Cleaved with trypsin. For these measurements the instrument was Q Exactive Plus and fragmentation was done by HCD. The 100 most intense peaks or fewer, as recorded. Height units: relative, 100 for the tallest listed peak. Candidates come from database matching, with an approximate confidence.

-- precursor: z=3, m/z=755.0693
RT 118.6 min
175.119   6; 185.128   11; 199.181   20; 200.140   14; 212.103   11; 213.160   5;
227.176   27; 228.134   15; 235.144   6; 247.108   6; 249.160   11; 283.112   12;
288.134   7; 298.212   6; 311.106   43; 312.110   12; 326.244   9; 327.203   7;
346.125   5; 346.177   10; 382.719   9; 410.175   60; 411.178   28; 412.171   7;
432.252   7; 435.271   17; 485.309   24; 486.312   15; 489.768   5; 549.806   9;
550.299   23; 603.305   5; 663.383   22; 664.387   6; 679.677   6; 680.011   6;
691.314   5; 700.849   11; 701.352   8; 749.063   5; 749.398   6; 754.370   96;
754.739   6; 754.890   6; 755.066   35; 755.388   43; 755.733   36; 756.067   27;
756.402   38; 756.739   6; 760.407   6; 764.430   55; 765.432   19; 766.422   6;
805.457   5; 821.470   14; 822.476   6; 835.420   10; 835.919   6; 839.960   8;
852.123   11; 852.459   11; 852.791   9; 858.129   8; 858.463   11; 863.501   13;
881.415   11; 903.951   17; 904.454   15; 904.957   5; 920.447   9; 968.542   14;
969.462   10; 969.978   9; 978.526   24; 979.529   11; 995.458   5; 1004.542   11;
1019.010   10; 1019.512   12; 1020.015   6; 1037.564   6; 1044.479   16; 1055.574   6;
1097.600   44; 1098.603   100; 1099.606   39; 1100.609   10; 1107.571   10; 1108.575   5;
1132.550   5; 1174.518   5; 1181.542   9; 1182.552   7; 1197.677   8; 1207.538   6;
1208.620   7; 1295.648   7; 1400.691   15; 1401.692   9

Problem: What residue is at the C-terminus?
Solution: Arginine [R].

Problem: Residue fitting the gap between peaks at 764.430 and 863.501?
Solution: The distance between the peaks is 99.071, which fits the residue mass of valine (V), 99.068.

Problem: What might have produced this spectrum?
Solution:
1. ILVMHGGLFSTEDVTLDHIR(+10) (prob. 99%)

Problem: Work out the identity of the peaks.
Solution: 185.128: y1 +R(+10), 298.212: y2 +I, 435.271: y3 +H, 550.299: y4 +D, 663.383: y5 +L, 764.430: y6 +T, 382.719: y6^2, 863.501: y7 +V, 432.252: y7^2, 978.526: y8 +D, 489.768: y8^2, 1107.571: y9 +E, 1208.620: y10 +T, 1295.648: y11 +S, 835.420: y15^2, 903.951: y16^2 +H, 1019.010: y18^2 +VM, 679.677: y18^3, 227.176: b2 +IL, 326.244: b3 +V, 821.470: b8, 968.542: b9 +F, 1055.574: b10 +S, 1400.691: b13 +TED, 700.849: b13^2, 1037.564: b10-H2O, 199.181: a2, 749.063: p-H2O^3, 755.066: p^3, 228.134: internal GGL, 346.125: internal TED, 664.387: y5 isotope, 680.011: y18^3 isotope, 701.352: b13^2 isotope, 749.398: p-H2O^3 isotope, 765.432: y6 isotope, 822.476: b8 isotope, 835.919: y15^2 isotope, 904.454: y16^2 isotope, 904.957: y16^2 2nd isotope, 979.529: y8 isotope, 1019.512: y18^2 isotope, 1020.015: y18^2 2nd isotope, 1108.575: y9 isotope, 1401.692: b13 isotope